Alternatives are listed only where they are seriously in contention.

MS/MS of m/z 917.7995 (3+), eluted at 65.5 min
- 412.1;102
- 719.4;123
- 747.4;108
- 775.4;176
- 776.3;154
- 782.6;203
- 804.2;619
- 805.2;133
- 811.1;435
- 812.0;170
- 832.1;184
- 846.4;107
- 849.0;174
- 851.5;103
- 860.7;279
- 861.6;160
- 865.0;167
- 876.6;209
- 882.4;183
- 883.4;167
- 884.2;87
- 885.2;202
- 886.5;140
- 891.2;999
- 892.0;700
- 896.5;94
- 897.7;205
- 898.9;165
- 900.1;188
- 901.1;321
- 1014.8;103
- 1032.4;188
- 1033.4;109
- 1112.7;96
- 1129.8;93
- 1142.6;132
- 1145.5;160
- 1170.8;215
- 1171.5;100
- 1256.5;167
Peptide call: [Carbamidomethyl]-ALEATTEHIRQELAVFC[Carbamidomethyl]SPEPPAK, 20%; else ALEATTEH[Carbamidomethyl]IRQELAVFC[Carbamidomethyl]SPEPPAK, 5%; else another sequence or form, 75%
Localization is not certain.
Assignments for the first candidate: 412.1 is y4 | 775.4 is b13^2 | 811.1 is b14^2 | 851.5 is b15-H2O^2 | 860.7 is b15^2 | 865.0 is y15^2 | 882.4 is a8 | 885.2 is y8 | 1032.4 is y9 | 1033.4 is y9 isotope | 1170.8 is b20^2

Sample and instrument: Proteins were digested with trypsin. Ion dissociation was performed by CID. Fragment masses are of low resolution, good to about 0.5 m/z.